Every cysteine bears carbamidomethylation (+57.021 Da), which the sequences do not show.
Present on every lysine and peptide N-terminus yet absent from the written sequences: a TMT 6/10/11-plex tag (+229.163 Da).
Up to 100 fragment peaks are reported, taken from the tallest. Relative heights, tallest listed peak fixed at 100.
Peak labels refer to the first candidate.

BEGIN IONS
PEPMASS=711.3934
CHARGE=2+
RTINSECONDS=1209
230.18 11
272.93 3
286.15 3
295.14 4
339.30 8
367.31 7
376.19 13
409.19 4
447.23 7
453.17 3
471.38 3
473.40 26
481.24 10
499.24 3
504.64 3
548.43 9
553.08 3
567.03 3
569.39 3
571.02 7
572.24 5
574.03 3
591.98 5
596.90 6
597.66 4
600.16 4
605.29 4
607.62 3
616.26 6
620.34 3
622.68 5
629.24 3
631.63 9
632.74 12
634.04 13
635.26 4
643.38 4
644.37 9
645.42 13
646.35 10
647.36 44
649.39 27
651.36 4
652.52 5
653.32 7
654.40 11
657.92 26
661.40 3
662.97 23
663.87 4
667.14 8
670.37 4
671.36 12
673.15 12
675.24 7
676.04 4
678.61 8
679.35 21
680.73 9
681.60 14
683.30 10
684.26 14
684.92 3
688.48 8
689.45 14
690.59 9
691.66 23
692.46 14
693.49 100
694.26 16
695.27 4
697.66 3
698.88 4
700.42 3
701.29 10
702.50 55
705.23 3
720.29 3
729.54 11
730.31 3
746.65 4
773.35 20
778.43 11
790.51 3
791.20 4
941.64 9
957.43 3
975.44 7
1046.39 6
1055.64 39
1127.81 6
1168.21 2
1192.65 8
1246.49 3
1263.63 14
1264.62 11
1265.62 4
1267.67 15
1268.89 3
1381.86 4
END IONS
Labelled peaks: {"702.50": "precursor-H2O²⁺", "1055.64": "y7", "649.39": "y4", "773.35": "b4", "376.19": "y1", "778.43": "y5", "481.24": "b2", "644.37": "b3", "548.43": "y3", "941.64": "y6", "339.30": "a1", "367.31": "b1", "975.44": "b6", "447.23": "y2", "616.26": "a3", "1046.39": "b7", "957.43": "b6-H2O", "453.17": "a2"}
Best match: HNYETTAK
ID confidence: 99%
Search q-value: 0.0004 | Measured neutral mass: 1420.772 Da

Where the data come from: The sample material stems from Homo sapiens. Sample details: fraction: 17. The peptides result from digestion with trypsin. Instrument = Orbitrap Fusion Lumos; fragmentation = CID. Fragment m/z values are accurate only to about 0.5.